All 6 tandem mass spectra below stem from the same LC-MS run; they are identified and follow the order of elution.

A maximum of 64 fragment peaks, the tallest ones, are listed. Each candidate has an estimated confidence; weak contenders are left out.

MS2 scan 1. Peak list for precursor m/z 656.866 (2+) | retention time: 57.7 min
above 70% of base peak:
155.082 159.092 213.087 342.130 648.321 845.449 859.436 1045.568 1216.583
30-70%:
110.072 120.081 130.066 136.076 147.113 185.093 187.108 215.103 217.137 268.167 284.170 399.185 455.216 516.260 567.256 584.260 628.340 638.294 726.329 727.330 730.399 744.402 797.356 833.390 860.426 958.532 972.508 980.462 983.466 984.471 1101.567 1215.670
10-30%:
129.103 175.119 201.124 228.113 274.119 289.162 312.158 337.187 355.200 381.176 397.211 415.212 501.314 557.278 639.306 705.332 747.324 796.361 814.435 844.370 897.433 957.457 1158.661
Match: PGLSLTQDVLNR (confidence 99%)
Mods: none
Cleavages seen: 9 of 11
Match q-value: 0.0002
Protein match: Nondiscriminating glutamyl-tRNA synthetase EARS2, mitochondrial (Ears2, Q9CXJ1)
Measured neutral mass: 1311.717 Da
Identified fragments:
mz,ion
155.08,b2
175.12,y1
268.17,b3
289.16,y2
337.19,b4-H2O
355.20,b4
501.31,y4
744.40,y6
845.45,y7
958.53,y8
1045.57,y9
1158.66,y10
1215.67,y11

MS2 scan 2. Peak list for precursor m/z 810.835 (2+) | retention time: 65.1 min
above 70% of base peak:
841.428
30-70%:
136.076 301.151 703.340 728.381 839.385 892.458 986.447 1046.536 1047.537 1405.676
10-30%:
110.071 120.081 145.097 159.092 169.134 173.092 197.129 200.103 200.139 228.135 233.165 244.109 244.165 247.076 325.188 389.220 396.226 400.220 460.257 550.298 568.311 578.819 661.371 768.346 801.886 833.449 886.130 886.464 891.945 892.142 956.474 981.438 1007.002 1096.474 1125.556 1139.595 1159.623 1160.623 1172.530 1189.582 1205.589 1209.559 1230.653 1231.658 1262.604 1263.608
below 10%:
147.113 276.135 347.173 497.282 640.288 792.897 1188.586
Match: MDSDWFAQNYMGR (confidence 95%)
Mods: none
Cleavages seen: 6 of 12
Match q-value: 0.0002
Protein match: Trifunctional enzyme subunit beta, mitochondrial (Hadhb, Q99JY0)
Measured neutral mass: 1619.655 Da
Specificity: one end was not made by the enzyme
Identified fragments:
mz,ion
120.08,imm(F)
136.08,imm(Y)
159.09,imm(W)
247.08,b2
640.29,y5
768.35,y6
839.39,y7
986.45,y8
1172.53,y9

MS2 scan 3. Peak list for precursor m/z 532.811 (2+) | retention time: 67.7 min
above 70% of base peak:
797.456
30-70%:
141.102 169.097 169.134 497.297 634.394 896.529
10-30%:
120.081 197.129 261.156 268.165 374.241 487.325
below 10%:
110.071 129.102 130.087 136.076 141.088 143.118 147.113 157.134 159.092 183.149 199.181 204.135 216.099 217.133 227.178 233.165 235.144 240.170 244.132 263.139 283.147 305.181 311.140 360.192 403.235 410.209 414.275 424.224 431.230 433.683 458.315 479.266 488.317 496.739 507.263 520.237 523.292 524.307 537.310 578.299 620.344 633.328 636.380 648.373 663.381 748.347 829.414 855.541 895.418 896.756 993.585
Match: APVYFILGGK (confidence 99%)
Mods: none
Cleavages seen: 9 of 9
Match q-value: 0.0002
Protein match: Acid ceramidase (Asah1, Q9WV54)
Measured neutral mass: 1063.607 Da
Specificity: one end was not made by the enzyme
Identified fragments:
mz,ion
120.08,imm(F)
129.10,y1-H2O
130.09,y1-NH3
136.08,imm(Y)
141.10,a2
147.11,y1
169.10,b2
169.13,internal PV-CO
197.13,internal PV
199.18,internal IL-CO
204.14,y2
227.18,internal IL
235.14,internal VY-CO
240.17,a3
244.13,y3-NH3
261.16,y3
263.14,internal VY
268.17,b3
283.15,internal YF-CO
311.14,internal YF
360.19,internal PVY
374.24,y4
403.24,a4
410.21,internal VYF
424.22,internal YFI
431.23,b4
487.33,y5
497.30,y9²⁺
507.26,internal PVYF
523.29,internal VYFI
537.31,internal YFIL
578.30,b5
620.34,internal PVYFI
634.39,y6
797.46,y7
896.53,y8
993.59,y9

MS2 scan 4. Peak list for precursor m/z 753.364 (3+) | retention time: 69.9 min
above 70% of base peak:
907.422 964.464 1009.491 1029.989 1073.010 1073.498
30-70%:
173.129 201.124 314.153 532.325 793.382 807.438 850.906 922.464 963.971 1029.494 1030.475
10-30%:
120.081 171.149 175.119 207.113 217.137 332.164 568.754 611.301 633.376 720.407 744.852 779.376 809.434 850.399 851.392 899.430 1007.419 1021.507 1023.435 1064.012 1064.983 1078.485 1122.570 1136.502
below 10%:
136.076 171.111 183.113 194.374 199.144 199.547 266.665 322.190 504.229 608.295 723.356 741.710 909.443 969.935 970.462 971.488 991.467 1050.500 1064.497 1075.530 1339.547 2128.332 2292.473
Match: ISMINNPSQEISDSSTPIFR with a sodium ion in place of a proton (+21.982 Da) (unlocalised) (confidence 90%)
Protein match: UDP-glucose:glycoprotein glucosyltransferase 1 (Uggt1, Q6P5E4)
Measured neutral mass: 2257.070 Da
Identified fragments:
mz,ion
120.08,imm(F)
173.13,a2
175.12,y1
183.11,b2-H2O
201.12,b2
266.67,y4²⁺
314.15,b3-H2O
322.19,y2
332.16,b3
532.33,y4
633.38,y5
720.41,y6
744.85,y13²⁺
793.38,y14²⁺
807.44,y7
850.40,y15²⁺
850.91,y15²⁺ M+1
907.42,y16²⁺
922.46,y8
963.97,y17²⁺
964.46,y17²⁺ M+1
1009.49,y9
1029.49,y18²⁺
1029.99,y18²⁺ M+1
1064.01,y19-H2O²⁺
1064.50,y19-NH3²⁺
1073.01,y19²⁺
1122.57,y10
1136.50,b10

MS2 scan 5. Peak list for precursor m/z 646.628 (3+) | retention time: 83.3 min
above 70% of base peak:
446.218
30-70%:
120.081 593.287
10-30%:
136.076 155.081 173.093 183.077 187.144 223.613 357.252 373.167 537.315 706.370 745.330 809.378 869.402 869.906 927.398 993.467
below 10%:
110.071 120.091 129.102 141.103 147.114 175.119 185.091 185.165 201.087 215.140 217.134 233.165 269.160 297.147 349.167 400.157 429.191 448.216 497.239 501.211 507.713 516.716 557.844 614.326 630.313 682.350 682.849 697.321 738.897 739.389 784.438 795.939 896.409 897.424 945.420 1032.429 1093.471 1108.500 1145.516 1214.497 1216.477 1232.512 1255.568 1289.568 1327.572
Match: EAPFTHFDPSCLFPACR (confidence 99%)
Mods: none
Cleavages seen: 11 of 16
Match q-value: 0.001
Protein match: Carbonic anhydrase 3 (Ca3, P16015)
Measured neutral mass: 1936.862 Da
Identified fragments:
mz,ion
110.07,imm(H)
120.08,imm(F)
173.09,a2
175.12,y1
183.08,b2-H2O
185.09,internal PS
201.09,b2
223.61,y4²⁺
297.15,y5²⁺
349.17,y3
429.19,y4-NH3
446.22,y4
497.24,y9²⁺
501.21,internal THFD
593.29,y5
706.37,y6
745.33,internal PFTHFD
809.38,y7
869.40,y15²⁺
869.91,y15²⁺ M+1
896.41,y8
927.40,b8-H2O
945.42,b8
993.47,y9
1108.50,y10
1214.50,b11-H2O
1232.51,b11
1255.57,y11
1327.57,b12-H2O

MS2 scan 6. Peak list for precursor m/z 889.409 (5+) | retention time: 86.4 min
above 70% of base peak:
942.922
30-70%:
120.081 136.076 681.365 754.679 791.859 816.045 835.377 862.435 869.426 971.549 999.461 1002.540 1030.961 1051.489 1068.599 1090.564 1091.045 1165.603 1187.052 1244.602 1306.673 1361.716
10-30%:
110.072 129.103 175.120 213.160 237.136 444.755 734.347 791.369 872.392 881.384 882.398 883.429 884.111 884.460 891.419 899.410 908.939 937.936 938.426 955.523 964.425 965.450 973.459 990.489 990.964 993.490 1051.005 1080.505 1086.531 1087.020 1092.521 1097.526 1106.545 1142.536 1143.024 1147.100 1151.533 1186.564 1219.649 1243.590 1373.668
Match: HVMVLEC[Carbamidomethyl]TC[Carbamidomethyl]HIMSYLADVTNALSQSN[Deamidated]GQGPSHLSVDGEER (confidence 85%)
Mods: carbamidomethylation on C7, carbamidomethylation on C9 and deamidation on N26
Cleavages seen: 13 of 39
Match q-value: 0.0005
Protein match: E3 ubiquitin-protein ligase UBR4 (Ubr4, A2AN08)
Measured neutral mass: 4442.009 Da
Identified fragments:
mz,ion
110.07,imm(H)
136.08,imm(Y)
175.12,y1
237.14,b2
734.35,y14²⁺
791.86,y15²⁺
816.05,b21³⁺
835.38,y16²⁺
872.39,b14-H2O²⁺
881.38,b14²⁺
899.41,y17²⁺
937.94,b15²⁺
942.92,y18²⁺
964.43,b16-H2O²⁺
973.46,b16²⁺
990.96,y19-NH3²⁺
999.46,y19²⁺
1030.96,b17²⁺
1080.51,b18²⁺
1142.54,y22²⁺

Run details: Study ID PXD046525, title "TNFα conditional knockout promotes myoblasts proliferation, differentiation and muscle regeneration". Derived from Mus musculus. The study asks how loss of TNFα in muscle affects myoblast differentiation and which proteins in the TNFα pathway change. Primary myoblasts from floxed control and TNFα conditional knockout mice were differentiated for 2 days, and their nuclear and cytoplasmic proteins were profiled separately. Sample conditions: material: primary myoblasts; genotype: floxed control (Tnf flox); time: 2 days differentiation; extract: cytoplasmic protein fraction. Digestion: trypsin. Setup: Orbitrap Exploris 480, HCD.